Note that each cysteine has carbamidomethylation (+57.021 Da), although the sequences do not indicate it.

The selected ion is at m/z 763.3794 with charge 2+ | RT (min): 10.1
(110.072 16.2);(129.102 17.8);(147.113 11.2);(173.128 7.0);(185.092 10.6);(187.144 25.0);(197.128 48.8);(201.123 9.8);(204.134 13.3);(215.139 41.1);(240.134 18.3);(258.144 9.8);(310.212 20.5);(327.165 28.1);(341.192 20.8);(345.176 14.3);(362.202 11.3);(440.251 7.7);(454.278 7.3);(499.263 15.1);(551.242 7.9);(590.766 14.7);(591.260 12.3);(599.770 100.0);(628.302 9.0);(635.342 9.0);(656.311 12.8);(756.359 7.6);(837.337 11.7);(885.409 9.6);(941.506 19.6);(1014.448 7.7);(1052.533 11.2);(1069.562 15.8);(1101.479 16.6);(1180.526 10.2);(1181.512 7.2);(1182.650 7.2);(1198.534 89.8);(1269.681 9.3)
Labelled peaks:
- y1 +K, 147.113
- y3 +SQ, 362.202
- y4 +H, 499.263
- y5 +E, 628.302
- y6 +Q, 756.359
- y7 +E, 885.409
- y8 +Q(deam), 1014.448
- y9 +S, 1101.479
- y9++, 551.242
- y10 +P, 1198.534
- y10++, 599.770
- y11++ +I, 656.311
- b2 +IT, 215.139
- y1-H2O, 129.102
- y2-NH3, 258.144
- y3-NH3, 345.176
- y10-H2O, 1180.526
- y10-NH3, 1181.512
- y10-H2O++, 590.766
- y10-NH3++, 591.260
- b2-H2O, 197.128
- b3-H2O, 310.212
- a2, 187.144
- PS internal, 185.092
- H immonium, 110.072
Peptide call: ITIPSQ(deam)EQEHSQK [0.99]
Formula: C64H104N18O25
Mass error: +1.5 ppm
Matched intensity: 74%
Bond coverage: 10 of 12
Source protein: Semenogelin-1 (SEMG1, P04279)
Protein positions: 330-342
Taxon: Homo sapiens
Observed mass: 1524.744 Da
Looks chimeric with: GSISIQTEEKIHGK, charge 2, m/z 763.91; its peaks: y2 204.134, y3 341.192, y4 454.278, y8 941.506, y9 1069.562, y10 1182.650, y11 1269.681

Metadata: Sample source (organism): Homo sapiens. Recorded for this sample: material: seminal plasma. Peptides were fragmented with HCD.